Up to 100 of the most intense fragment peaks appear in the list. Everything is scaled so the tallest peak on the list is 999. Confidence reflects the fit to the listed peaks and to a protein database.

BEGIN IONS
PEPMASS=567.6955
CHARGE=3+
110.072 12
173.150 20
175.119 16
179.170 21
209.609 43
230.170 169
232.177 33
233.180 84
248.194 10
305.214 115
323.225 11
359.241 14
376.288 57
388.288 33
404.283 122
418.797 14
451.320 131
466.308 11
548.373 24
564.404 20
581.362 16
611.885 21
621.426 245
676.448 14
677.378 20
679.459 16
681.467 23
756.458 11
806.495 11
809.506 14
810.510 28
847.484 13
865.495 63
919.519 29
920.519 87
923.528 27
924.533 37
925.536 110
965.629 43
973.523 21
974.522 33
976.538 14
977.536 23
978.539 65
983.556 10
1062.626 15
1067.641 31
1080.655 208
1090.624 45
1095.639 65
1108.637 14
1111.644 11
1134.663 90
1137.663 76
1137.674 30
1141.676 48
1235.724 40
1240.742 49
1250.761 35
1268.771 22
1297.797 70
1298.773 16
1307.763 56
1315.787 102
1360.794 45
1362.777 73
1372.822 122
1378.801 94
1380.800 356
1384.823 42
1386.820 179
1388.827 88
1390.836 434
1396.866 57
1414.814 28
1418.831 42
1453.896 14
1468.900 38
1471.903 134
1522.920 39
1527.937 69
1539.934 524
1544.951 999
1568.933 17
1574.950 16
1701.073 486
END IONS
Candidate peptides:
* [TMTpro]-VK[TMTpro]EDGLK[TMTpro] (almost certain, 99%)
Chemical formula: C58[13C]21H136N12[15N]6O21; Calculated mass: 1700.0654 Da; Error: -0.4 ppm; Bonds covered: 6 of 6; Source protein: A-kinase anchor protein 12 isoform X1 (AKAP12, A0A9F3QTQ0); Location: 1096-1102; Taxon: Python bivittatus; Observed mass: 1700.065 Da; Order taken from the database: none
Ion assignments:
mz,ion
451.320,y1
564.404,y2
621.426,y3
865.495,y5
1297.797,y6
404.283,b1
418.797,b2++
965.629,b3
1080.655,b4
1137.674,b5
1250.761,b6
847.484,y5-H2O
376.288,a1
1701.073,parent
305.214,cleaved tag

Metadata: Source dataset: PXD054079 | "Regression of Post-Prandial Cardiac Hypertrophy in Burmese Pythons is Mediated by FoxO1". Species of origin: Python bivittatus. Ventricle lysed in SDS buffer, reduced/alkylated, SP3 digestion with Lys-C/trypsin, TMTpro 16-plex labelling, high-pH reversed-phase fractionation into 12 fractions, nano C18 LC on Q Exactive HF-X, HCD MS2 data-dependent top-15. The digesting enzyme was trypsin. Source instrument: Q Exactive HF-X. Peaks come from MaxQuant's processed lists, in which most multiply charged fragments are given as 1+.